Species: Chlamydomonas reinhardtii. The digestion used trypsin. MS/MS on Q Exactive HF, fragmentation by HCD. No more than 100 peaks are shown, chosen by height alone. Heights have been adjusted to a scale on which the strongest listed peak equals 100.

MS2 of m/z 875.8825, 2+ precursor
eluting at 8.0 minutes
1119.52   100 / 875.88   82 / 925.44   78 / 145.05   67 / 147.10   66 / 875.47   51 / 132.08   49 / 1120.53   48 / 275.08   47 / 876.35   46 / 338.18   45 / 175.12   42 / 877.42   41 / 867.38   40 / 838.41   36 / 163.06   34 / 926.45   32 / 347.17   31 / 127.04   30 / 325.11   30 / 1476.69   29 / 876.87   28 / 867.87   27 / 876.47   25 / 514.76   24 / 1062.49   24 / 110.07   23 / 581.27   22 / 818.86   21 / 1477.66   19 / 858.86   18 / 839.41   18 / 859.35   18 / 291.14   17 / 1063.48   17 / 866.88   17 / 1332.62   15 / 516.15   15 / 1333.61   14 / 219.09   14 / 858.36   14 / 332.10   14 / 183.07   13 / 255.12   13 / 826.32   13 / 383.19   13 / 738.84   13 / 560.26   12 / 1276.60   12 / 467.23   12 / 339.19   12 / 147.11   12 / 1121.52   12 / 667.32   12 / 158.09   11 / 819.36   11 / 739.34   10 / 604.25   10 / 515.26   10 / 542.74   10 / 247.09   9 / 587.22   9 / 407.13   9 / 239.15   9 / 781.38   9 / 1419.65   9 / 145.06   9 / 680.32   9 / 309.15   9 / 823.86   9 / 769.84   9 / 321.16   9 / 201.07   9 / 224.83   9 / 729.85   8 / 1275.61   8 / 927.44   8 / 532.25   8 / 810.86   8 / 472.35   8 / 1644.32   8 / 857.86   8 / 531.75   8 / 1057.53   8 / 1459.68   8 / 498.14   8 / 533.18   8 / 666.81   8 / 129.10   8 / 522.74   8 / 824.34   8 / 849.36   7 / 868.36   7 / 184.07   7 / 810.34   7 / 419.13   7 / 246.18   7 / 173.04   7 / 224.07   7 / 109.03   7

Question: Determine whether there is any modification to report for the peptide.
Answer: Yes. What should be reported: carbamidomethylation on C2.

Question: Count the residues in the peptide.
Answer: Number of residues: 17.

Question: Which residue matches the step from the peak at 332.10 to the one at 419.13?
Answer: The spacing of 87.03 matches serine (S), whose residue mass is 87.03.

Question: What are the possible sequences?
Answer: NC[Carbamidomethyl]GSGGVGHSGTVNEYR [secure]

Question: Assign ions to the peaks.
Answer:
110.07,immonium H
145.06,GS internal
158.09,y1-NH3
175.12,y1
247.09,a2
275.08,b2
321.16,y2-NH3
332.10,b3
338.18,y2
339.19,y2 isotope
419.13,b4
467.23,y3
516.15,b6-NH3
522.74,y9-H2O^2+
531.75,y9^2+
533.18,b6
560.26,y10^2+
581.27,y4
666.81,y13^2+
680.32,y5
729.85,y15-H2O^2+
738.84,y15^2+
739.34,y15^2+ isotope
781.38,y6
810.34,y16-NH3^2+
818.86,y16^2+
819.36,y16^2+ isotope
826.32,b9
838.41,y7
839.41,y7 isotope
866.88,p-H2O^2+
867.38,p-NH3^2+
867.87,p-NH3^2+ isotope
875.88,p^2+
925.44,y8
926.45,y8 isotope
1062.49,y9
1063.48,y9 isotope
1119.52,y10
1120.53,y10 isotope
1275.61,y12
1332.62,y13
1333.61,y13 isotope
1419.65,y14
1459.68,y15-NH3
1476.69,y15

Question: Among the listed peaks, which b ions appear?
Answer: b2, b3, b4, b6 and b9.

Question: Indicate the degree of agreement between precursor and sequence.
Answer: Since the calculated m/z is 875.8817, the error works out to +0.9 ppm.

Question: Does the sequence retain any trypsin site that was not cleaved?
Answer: Missed cleavages: none.

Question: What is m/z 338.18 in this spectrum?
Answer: m/z 338.18, ion y2, the last 2 residues (YR), charge 1+.